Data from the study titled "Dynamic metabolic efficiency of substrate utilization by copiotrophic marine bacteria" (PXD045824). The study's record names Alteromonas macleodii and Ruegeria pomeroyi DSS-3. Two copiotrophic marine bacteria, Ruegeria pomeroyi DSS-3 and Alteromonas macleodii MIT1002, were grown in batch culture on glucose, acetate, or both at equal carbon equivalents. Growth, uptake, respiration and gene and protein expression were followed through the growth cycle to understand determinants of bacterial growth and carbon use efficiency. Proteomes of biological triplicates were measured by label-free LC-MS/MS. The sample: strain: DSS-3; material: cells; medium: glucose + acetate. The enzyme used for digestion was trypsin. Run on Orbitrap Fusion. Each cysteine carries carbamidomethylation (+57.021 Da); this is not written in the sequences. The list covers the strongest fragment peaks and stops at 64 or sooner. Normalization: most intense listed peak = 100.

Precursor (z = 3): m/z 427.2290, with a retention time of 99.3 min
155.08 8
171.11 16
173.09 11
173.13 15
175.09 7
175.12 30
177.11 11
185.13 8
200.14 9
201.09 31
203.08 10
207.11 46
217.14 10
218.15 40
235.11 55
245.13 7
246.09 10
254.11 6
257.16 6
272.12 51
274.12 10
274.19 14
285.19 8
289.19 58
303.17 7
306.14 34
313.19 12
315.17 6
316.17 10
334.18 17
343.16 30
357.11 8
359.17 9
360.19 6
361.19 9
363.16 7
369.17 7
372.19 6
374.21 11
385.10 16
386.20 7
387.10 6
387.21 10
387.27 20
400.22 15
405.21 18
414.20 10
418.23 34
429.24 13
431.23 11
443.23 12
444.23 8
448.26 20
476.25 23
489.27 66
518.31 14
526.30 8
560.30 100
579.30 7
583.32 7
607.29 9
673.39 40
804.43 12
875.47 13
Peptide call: GLYAAMLAAEAAK, 0.99
Mods: none | Molecular formula: C57H94N14O17S | Monoisotopic mass: 1278.6642 Da | Share of listed intensity explained: 71% | Bonds covered: 10 of 12 | From protein: Branched-chain amino acid ABC transporter, periplasmic branched-chain amino acid binding protein, putative (SPO3291, Q5LNC1) | Location: 312-324 | Protein's organism: Ruegeria pomeroyi | Order taken from the database: G1-L2, A12-K13
Fragment annotation:
ion	m/z
y6	560.30
y5	489.27
y3	289.19
int. YA	235.11
int. AAE	272.12
int. YA-28	207.11
y2	218.15
y7	673.39
int. YAA	306.14
y4	418.23
int. AE	201.09
int. AAEA	343.16
b5	476.25
a5	448.26
b4	405.21
b3	334.18
b2	171.11
y4-18	400.22
y9	875.47
y8	804.43
int. AE-28	173.09
int. ML-28	217.14
y10(3+)	316.17
int. AAM	274.12
int. AM	203.08
b6	607.29
y2-18	200.14
int. LA	185.13
int. AM-28	175.09
int. ML	245.13
int. AAE-18	254.11